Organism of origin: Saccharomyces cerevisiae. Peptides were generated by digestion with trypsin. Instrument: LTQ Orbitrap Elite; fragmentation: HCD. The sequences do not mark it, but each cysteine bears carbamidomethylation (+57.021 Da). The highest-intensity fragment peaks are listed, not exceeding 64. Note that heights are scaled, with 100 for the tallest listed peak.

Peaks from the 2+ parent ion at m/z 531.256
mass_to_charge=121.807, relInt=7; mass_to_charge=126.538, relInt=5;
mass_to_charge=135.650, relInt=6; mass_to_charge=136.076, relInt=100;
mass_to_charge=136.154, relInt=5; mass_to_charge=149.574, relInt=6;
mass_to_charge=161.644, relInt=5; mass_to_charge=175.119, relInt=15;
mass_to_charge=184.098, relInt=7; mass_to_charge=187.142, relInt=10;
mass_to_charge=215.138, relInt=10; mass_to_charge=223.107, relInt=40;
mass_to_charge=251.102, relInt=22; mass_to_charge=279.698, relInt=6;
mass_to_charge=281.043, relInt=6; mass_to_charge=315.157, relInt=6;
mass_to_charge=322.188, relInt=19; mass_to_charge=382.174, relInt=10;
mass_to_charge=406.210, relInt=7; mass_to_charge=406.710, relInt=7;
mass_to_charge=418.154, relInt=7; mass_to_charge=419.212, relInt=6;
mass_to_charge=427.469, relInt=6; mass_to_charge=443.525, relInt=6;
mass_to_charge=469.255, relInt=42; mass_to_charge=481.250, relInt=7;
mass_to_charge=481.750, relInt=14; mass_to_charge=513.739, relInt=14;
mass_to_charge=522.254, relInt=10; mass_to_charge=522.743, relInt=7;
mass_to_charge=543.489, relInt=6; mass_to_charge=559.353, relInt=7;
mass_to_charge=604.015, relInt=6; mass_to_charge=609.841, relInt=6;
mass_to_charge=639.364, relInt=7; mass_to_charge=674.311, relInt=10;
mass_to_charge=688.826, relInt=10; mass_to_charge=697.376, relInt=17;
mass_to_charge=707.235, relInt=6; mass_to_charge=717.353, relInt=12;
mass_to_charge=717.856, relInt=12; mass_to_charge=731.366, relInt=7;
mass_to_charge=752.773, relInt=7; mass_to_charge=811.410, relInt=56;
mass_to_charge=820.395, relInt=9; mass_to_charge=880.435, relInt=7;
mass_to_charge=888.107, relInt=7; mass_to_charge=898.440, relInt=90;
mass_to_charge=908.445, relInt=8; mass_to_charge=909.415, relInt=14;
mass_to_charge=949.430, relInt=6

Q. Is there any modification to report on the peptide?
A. Yes, it bears succinylation on K4.

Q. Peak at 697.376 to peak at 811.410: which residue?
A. Spacing 114.034 -> asparagine (N), residue mass 114.043.

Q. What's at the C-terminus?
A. R (arginine).

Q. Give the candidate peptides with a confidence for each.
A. YSNK[Succinyl]FFR
Posterior probability: 99%

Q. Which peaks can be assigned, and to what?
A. Imm-Y 136.08, y1 175.12, a2 223.11, b2 251.10, y2 322.19, y5²⁺ 406.21, y5²⁺ isotope 406.71, y3 469.26, precursor-H2O²⁺ 522.25, precursor-NH3²⁺ 522.74, y4 697.38, y5 811.41, y6-H2O 880.44, y6 898.44